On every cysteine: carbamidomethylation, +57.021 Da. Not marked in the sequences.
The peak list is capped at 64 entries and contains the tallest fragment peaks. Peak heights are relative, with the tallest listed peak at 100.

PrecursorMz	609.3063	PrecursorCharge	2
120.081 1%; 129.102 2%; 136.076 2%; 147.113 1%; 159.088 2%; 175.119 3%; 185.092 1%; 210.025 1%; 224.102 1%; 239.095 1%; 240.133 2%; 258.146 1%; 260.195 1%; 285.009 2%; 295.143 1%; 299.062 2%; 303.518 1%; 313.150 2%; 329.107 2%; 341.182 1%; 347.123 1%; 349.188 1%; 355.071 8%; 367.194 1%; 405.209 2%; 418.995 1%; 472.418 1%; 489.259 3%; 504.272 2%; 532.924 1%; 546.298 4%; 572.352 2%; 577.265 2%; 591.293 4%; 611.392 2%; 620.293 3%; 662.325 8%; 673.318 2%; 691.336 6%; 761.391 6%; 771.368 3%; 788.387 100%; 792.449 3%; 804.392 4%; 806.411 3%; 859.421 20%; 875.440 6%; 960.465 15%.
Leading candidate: VGTTAPAMGAWR 0.99
Modified residues: none
Molecular formula: C53H84N16O15S
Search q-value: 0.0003
Observed mass: 1216.598 Da
Order not fixed by the main ion series: V1-T3, G9-W11
Assigned peaks:
129.10 a_2
175.12 y_1
240.13 b_3-H2O
258.15 b_3
341.18 b_4-H2O
489.26 y_4
620.29 y_5
691.34 y_6
771.37 y_7-NH3
788.39 y_7
859.42 y_8
960.47 y_9

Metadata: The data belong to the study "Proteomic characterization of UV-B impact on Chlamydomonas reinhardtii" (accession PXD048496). The sample is from Chlamydomonas reinhardtii. The sample: material: cells, membrane-enriched pellet; treatment: UV-B; time: 16 h; medium: High Salt Medium. Enzyme: trypsin. Run on Q Exactive HF.